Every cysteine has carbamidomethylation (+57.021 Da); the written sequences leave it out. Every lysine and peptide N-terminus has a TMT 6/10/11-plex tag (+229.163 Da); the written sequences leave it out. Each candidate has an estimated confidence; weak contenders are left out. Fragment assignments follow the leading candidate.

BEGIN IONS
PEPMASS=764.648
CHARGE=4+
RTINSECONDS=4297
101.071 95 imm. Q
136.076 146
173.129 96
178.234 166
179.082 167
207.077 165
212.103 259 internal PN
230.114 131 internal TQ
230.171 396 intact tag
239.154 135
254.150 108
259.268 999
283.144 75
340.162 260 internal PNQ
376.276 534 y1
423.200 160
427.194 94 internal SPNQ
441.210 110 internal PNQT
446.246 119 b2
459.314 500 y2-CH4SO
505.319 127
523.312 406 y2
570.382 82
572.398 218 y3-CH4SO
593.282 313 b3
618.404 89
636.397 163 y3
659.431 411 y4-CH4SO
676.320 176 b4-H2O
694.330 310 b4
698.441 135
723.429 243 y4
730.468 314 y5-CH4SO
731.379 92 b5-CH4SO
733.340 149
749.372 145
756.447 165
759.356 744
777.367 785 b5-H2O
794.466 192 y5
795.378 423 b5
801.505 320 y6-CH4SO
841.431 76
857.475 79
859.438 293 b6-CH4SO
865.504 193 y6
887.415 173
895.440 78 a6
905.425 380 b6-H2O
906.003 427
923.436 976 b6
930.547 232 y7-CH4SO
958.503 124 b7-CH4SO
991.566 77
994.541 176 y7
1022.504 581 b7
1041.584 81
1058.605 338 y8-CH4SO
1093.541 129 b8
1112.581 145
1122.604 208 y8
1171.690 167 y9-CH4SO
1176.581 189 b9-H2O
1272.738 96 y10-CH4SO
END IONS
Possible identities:
#1 DTM(ox)TTQVATVSPNQTIQEAASLM(ox)K (high, 99%)
From protein: CBS domain-containing protein YhcV (yhcV, P54606)
Location: 6-29
Taxon: Bacillus subtilis
Neutral mass: 3054.563 Da

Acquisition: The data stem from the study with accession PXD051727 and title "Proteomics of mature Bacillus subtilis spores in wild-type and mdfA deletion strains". The sample was taken from Bacillus subtilis PY79. Sample conditions: strain: PY79; material: mature spores; extract: high pH reversed-phase peptide fraction; fraction: 3. The digestion used trypsin. The experiment used Orbitrap Fusion as its mass spectrometer.